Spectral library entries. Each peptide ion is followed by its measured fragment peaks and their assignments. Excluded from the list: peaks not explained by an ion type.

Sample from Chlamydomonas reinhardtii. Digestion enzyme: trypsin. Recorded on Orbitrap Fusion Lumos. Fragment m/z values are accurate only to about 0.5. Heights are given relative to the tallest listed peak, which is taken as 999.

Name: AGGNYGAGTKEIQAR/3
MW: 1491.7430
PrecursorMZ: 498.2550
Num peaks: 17
129.02 904 b(2)
136.06 624 Imm-Y
175.16 260 y(1)
229.11 254 y(2)-17
357.19 229 y(3)-17
374.14 568 y(3)
487.28 959 y(4)
487.74 381 y(9)(2+)
515.78 930 y(10)(2+)
597.34 899 y(11)(2+)
616.36 999 y(5)
617.42 297 y(5) M+1
711.31 677 y(14)(2+)
744.48 377 y(6)
973.46 326 y(9)
1030.48 650 y(10)
1031.62 240 y(10) M+1
Confidence: confident

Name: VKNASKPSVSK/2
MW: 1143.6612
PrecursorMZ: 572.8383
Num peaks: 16
129.21 999 y(1)-18
147.14 110 y(1)
216.16 75 y(2)-18
228.18 92 b(2)
234.20 172 y(2)
342.25 137 b(3)
499.28 142 y(5)-18
517.35 450 y(5)
563.76 103 precursor-18(2+)
732.40 149 y(7)
733.48 84 y(7) M+1
803.52 246 y(8)
883.56 85 a(9)
900.51 129 y(9)-17
917.57 400 y(9)
918.57 256 y(9) M+1
Confidence: confident